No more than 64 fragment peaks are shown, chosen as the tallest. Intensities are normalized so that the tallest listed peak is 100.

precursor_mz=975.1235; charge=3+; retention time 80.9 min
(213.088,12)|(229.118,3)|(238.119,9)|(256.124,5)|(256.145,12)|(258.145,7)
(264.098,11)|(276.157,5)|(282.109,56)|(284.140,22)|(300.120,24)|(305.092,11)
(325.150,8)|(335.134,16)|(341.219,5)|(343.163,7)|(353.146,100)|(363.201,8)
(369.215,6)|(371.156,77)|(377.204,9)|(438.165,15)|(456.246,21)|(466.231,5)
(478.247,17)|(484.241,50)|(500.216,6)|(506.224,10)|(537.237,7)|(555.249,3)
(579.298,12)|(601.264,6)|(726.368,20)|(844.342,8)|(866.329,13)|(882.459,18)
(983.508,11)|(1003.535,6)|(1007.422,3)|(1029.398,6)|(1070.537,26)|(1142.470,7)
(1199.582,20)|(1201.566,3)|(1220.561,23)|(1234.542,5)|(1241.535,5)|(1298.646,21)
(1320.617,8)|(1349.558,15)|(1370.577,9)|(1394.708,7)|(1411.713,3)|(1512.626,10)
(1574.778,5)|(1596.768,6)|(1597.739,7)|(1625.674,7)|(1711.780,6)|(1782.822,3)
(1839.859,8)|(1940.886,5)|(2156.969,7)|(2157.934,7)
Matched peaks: y2 +EK = 276.16, y3 +T = 377.20, y4 +T = 478.25, y5 +T = 579.30, y6 +F = 726.37, y8 +GV = 882.46, y9 +T = 983.51, y10 +S = 1070.54, y11 +E = 1199.58, y12 +V = 1298.65, y13 +I = 1411.71, y14 +Y = 1574.78, y15 +D[+21.9819] = 1711.78, y16 +A = 1782.82, y17 +G = 1839.86, y20 +SET = 2156.97, y22^2 +PW = 1220.56, b2 +DP = 213.09, b3 +S = 300.12, b4 +A = 371.16, b5 +I = 484.24, b13 = 1349.56, b14 +Y = 1512.63, b18 = 1940.89, y2-H2O = 258.15, y13-NH3 = 1394.71, b3-H2O = 282.11, b4-H2O = 353.15, b5-H2O = 466.23, a4 = 343.16, a5 = 456.25, int(VE) = 229.12, int(PW-CO) = 256.15, int(PW) = 284.14, int(PSAI) = 369.22, int(PWSE) = 500.22, int(PWSET) = 601.26
Hits:
* DPSAIPWSETGADYIVESTGVFTTTEK with a sodium ion in place of a proton (+21.982 Da); the site is not settled 0.90
Protein match: Glyceraldehyde-3-phosphate dehydrogenase (GPD, Q8WZN0)
Residues: 80-106
Organism: Sordaria macrospora
Observed mass: 2922.349 Da

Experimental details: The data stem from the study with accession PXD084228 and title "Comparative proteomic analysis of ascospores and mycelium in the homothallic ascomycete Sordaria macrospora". Origin (species): Sordaria macrospora. The sample: genotype: wild type; medium: SWG medium. The digestion used trypsin. Instrument and fragmentation method: Q Exactive HF, HCD.